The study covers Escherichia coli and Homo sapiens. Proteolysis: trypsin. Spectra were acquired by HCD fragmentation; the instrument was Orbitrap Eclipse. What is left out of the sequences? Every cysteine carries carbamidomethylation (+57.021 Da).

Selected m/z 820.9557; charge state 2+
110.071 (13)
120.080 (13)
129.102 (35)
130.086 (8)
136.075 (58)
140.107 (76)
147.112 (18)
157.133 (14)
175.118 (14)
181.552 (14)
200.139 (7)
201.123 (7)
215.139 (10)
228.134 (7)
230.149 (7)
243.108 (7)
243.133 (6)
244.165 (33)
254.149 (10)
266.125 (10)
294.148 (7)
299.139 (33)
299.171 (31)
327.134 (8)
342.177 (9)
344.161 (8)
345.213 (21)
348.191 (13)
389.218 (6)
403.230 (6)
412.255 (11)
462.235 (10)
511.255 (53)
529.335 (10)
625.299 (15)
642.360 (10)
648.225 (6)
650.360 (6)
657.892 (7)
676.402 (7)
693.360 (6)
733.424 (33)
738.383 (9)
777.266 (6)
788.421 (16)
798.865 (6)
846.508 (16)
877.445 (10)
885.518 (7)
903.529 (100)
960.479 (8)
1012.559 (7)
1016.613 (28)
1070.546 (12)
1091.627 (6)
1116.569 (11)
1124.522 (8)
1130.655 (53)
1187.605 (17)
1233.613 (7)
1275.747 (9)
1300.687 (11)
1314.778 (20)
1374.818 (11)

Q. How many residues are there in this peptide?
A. It contains 13 residues.

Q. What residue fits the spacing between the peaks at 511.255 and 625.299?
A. The residue matching the gap of 114.044 is asparagine (N), residue mass 114.043.

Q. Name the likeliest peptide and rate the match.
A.
1. YYK(+56.03)NIGLGFK(+56.03)TPK (90%)

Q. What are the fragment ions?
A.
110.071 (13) none
120.080 (13) Imm-F
129.102 (35) y1-H2O
130.086 (8) y1-NH3
136.075 (58) Imm-Y
140.107 (76) none
147.112 (18) y1
157.133 (14) none
175.118 (14) none
181.552 (14) none
200.139 (7) int. NI-CO
201.123 (7) none
215.139 (10) none
228.134 (7) int. NI
230.149 (7) none
243.108 (7) none
243.133 (6) none
244.165 (33) y2
254.149 (10) none
266.125 (10) none
294.148 (7) none
299.139 (33) a2
299.171 (31) int. K(+56.03)N
327.134 (8) b2
342.177 (9) none
344.161 (8) none
345.213 (21) y3
348.191 (13) int. YK(+56.03)
389.218 (6) int. GFK(+56.03)
403.230 (6) none
412.255 (11) int. K(+56.03)NI
462.235 (10) int. YK(+56.03)N
511.255 (53) b3
529.335 (10) y4
625.299 (15) b4
642.360 (10) none
648.225 (6) none
650.360 (6) none
657.892 (7) y11++
676.402 (7) y5
693.360 (6) none
733.424 (33) y6
738.383 (9) b5
777.266 (6) none
788.421 (16) none
798.865 (6) none
846.508 (16) y7
877.445 (10) none
885.518 (7) y8-H2O
903.529 (100) y8
960.479 (8) none
1012.559 (7) none
1016.613 (28) y9
1070.546 (12) none
1091.627 (6) none
1116.569 (11) none
1124.522 (8) none
1130.655 (53) y10
1187.605 (17) none
1233.613 (7) none
1275.747 (9) none
1300.687 (11) none
1314.778 (20) y11
1374.818 (11) none

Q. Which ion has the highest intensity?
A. The ion observed at m/z 903.529 is y8. It represents the last 8 residues (GLGFKTPK), charge 1+.

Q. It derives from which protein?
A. Small ribosomal subunit protein uS17 (RPS11, P62280, Homo sapiens), residues 36 to 48.